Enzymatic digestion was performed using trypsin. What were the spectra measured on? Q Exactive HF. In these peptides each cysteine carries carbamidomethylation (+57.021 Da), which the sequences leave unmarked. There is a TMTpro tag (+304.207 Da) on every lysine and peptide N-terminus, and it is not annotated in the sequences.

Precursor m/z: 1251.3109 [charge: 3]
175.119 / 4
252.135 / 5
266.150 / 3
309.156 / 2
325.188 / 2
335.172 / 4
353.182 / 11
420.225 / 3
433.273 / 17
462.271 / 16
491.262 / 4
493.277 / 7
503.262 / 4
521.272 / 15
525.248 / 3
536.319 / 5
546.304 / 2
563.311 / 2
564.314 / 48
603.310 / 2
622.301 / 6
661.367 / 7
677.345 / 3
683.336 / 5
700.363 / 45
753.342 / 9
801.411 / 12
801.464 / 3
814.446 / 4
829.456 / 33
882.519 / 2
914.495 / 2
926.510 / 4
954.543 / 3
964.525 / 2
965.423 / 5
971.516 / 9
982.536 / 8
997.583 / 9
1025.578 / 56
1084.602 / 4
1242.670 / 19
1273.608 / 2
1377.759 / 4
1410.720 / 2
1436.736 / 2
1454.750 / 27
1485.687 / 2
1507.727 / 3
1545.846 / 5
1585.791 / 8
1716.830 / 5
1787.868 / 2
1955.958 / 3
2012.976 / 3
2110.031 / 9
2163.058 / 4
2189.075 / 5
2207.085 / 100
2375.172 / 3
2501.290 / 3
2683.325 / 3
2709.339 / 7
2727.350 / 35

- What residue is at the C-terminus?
  That is arginine (R).

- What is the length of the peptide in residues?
  36 residues in total.

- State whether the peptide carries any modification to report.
  No, none to report.

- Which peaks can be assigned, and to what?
  175.12  y1 +R
603.31  y5
700.36  y6 +P
801.41  y7 +T
914.50  y8 +L
971.52  y9 +G
1084.60  y10 +L
1242.67  y12 +GT
1454.75  y14 +PD
1585.79  y15 +M
1716.83  y16 +M
1787.87  y17 +A
1955.96  y19 +PA
2012.98  y20 +G
2110.03  y21 +P
2207.09  y22 +P
2375.17  y24 +PA
2727.35  y28
433.27  b2 +GA
564.31  b3 +M
661.37  b4 +P
829.46  b6 +PA
926.51  b7 +P
1025.58  b8 +V
1377.76  b12
1545.85  b14 +PA
683.34  y6-NH3
1436.74  y14-H2O
2189.08  y22-H2O
2709.34  y28-H2O
546.30  b3-H2O
536.32  a3
801.46  a6
997.58  a8
252.14  internal PPG
266.15  internal PPA
353.18  internal PPGT
420.23  internal PAPPG
462.27  internal PPAPV
491.26  internal PPGPAA
521.27  internal PPGTPA
525.25  internal PGPAAM

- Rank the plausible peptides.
  GAMPPAPVPPGTPAPPGPAAMMPDGTLGLTPPTTER
Certainty: high, 99%

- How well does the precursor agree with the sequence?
  Taking 1251.3109 as the calculated m/z, the error equals 0.0 ppm.

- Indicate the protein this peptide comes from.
  Non-POU domain-containing octamer-binding protein (Nono, Q5FVM4), residues 404 to 439 (shared; other genes: 1).

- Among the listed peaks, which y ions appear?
  y1, y5, y6, y7, y8, y9, y10, y12, y14, y15, y16, y17, y19, y20, y21, y22, y24 and y28.

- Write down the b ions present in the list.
  b2, b3, b4, b6, b7, b8, b12 and b14.